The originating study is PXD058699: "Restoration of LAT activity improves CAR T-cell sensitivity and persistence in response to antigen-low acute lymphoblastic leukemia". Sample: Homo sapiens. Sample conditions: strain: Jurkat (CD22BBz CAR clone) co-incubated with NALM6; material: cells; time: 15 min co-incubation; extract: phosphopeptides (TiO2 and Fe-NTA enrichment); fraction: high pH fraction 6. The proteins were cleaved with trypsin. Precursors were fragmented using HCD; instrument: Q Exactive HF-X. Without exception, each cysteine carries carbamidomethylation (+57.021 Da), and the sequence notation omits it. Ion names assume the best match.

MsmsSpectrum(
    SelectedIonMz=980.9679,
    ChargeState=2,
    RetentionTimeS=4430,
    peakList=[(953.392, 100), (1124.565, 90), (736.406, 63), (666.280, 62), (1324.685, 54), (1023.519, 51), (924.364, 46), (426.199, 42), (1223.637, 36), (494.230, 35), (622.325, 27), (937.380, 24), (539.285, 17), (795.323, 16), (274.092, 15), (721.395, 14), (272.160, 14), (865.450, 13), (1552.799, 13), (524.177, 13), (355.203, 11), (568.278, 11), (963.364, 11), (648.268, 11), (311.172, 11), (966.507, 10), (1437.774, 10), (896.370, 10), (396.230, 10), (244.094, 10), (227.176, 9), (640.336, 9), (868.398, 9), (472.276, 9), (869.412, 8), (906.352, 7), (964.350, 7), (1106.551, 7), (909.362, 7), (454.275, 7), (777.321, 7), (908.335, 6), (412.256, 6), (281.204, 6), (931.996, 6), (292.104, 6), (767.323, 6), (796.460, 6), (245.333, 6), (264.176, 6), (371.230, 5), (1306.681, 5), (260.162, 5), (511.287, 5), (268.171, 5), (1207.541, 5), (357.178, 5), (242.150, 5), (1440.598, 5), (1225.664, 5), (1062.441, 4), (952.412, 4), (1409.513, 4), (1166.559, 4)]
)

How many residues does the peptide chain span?
Its length is 18 residues.

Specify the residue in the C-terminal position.
Residue: arginine (R).

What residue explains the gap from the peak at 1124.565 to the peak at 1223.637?
Observed difference: 99.072. Matching residue: valine (V). Residue mass: 99.068.

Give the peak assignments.
268.171 is y2 +SR[+6.0201], 355.203 is y3 +S, 454.275 is y4 +V, 736.406 is y7 +PGQ, 865.450 is y8 +E, 966.507 is y9 +T, 1023.519 is y10 +G, 1124.565 is y11 +T, 1223.637 is y12 +V, 1324.685 is y13 +T, 1437.774 is y14 +L, 1552.799 is y15 +D, 524.177 is b4, 622.325 is y6-NH3, 1106.551 is y11-H2O, 1306.681 is y13-H2O, 311.172 is b3-H3PO4, 426.199 is b4-H3PO4, 539.285 is b5-H3PO4, 640.336 is b6-H3PO4, 1207.541 is b11-H2O, 931.996 is p-H3PO4^2+, 242.150 is internal-IQ, 244.094 is internal-QD, 357.178 is internal-IQD

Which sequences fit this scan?
1) S[+79.9663]IQDLTVTGTEPGQVSSR[+6.0201] (confidence 99%)

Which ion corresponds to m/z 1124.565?
m/z 1124.565 is y11: the last 11 residues (TGTEPGQVSSR), charge 1+.